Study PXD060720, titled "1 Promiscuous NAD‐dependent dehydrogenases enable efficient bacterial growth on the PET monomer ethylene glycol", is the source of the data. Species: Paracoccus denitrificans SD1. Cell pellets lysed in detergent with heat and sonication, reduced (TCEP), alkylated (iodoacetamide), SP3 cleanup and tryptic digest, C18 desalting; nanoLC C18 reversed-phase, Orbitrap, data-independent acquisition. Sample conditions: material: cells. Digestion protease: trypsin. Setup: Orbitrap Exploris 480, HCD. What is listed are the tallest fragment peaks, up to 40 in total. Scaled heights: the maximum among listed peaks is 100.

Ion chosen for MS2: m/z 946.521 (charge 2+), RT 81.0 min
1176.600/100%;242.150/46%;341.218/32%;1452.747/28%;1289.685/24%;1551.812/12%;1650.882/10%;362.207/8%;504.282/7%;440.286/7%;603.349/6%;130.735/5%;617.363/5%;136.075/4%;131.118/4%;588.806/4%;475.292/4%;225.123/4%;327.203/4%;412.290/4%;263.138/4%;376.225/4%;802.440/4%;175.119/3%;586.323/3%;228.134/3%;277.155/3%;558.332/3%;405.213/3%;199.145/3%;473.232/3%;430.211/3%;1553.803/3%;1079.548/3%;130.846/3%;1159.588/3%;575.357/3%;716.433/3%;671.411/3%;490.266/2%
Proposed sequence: LQVVYLPNYNVTLAER 0.99
Formula: C87H138N22O25
Matched intensity: 88%
Cleavages seen: 8 of 15
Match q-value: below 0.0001
Measured neutral mass: 1891.027 Da
Identified fragments: 136.075 immonium Y, 175.119 y1, 199.145 internal VV, 225.123 b2-NH3, 228.134 internal QV, 242.150 b2, 263.138 internal VY, 277.155 internal YL, 327.203 internal QVV, 341.218 b3, 362.207 internal VVY, 376.225 internal VYL, 412.290 a4, 440.286 b4, 475.292 internal VVYL, 490.266 internal QVVY, 575.357 a5, 586.323 b5-NH3, 588.806 y10²⁺, 603.349 b5, 716.433 b6, 802.440 y7, 1079.548 y9, 1176.600 y10, 1289.685 y11, 1452.747 y12, 1551.812 y13, 1650.882 y14